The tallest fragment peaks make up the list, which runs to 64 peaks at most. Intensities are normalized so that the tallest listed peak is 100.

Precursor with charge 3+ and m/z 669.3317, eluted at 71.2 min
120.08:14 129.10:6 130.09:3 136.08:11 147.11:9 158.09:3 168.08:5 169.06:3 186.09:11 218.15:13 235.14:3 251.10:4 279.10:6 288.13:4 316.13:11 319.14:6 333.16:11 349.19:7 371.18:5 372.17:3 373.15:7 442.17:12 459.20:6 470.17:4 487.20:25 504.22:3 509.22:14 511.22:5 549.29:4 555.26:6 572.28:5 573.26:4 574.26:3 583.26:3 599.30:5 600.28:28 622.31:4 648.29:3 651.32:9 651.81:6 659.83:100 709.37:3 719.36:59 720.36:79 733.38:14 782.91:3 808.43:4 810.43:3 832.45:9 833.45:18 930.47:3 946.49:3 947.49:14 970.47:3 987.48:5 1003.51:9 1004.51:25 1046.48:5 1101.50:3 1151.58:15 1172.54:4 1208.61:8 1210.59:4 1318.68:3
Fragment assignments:
- y1, 147.11
- y6, 709.37
- y7, 808.43
- y12, 1318.68
- y13++, 733.38
- y14++, 782.91
- b2, 279.10
- y1-H2O, 129.10
- y1-NH3, 130.09
- y12-NH3++, 651.32
- a2, 251.10
- Imm-F, 120.08
- Imm-Y, 136.08
Possible sequences: {"YDYVFPENGLVAYRDGK": "90%"}
Residues the ladder does not order: Y1-D2, P6-L10, A12-G16
Likely co-fragmented peptide: QGFGNLPIC[+57.0215]MAK (2+), giving b2 186.09, y2 218.15, b3 333.16, y3 349.19, b5 504.22, y4 509.22, y5 622.31, y6 719.36, y7 832.45, y8 946.49, y9 1003.51

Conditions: The digesting enzyme was trypsin. Instrument = Orbitrap Fusion Lumos; fragmentation = HCD.